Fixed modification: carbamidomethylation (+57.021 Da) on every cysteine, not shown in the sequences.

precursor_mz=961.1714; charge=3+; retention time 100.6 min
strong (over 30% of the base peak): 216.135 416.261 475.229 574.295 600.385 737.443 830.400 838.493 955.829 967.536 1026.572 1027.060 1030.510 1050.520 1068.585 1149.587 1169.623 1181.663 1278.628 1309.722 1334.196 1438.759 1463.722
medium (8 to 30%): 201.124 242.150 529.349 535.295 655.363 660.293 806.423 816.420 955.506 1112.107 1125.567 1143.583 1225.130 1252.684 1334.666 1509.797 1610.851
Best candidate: SKNSQDGISLIQTAEGALTETHAILQR
Chance of being right: 99%
Modified residues: none | Monoisotopic mass: 2880.4941 Da | Protein: Flagellin (hag, P02968) | Location: 63-89 | Precursor neutral mass: 2880.492 Da
Marked peaks: y9 (1068.585); y12 (1309.722); y10 (1181.663); y13 (1438.759); y5 (600.385); y3 (416.261); y6 (737.443); y8 (967.536); b8 (830.400); y7 (838.493); b10 (1030.510); y19^2+ (1026.572); b2 (216.135); b6 (660.293); y4 (529.349); internal IS (201.124); y15 (1610.851); precursor-NH3^3+ (955.506); b11 (1143.583); y11 (1252.684); y14 (1509.797); internal IQ (242.150); b24-NH3^2+ (1225.130); y12^2+ (655.363)

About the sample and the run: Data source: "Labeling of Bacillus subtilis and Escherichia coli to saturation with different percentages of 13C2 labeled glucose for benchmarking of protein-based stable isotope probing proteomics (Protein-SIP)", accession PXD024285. The study's record names Escherichia coli and Bacillus subtilis subsp. subtilis 6051-HGW. Cell pellets lysed in SDS/DTT buffer at 95 °C, FASP tryptic digestion; 400-800 ng peptides on C18 precolumn and 50 cm PepMap C18 column, 140 min gradient, Q Exactive Plus, MS1 resolution 70,000, data-dependent MS/MS. The sample: strain: ATCC 6051; material: cells; medium: Bacillus minimal medium with glucose; treatment: glucose-2-13C labeling; dose: 0% 13C2 glucose (natural abundance). Digestion protease: trypsin. Instrument and fragmentation method: Q Exactive Plus, HCD.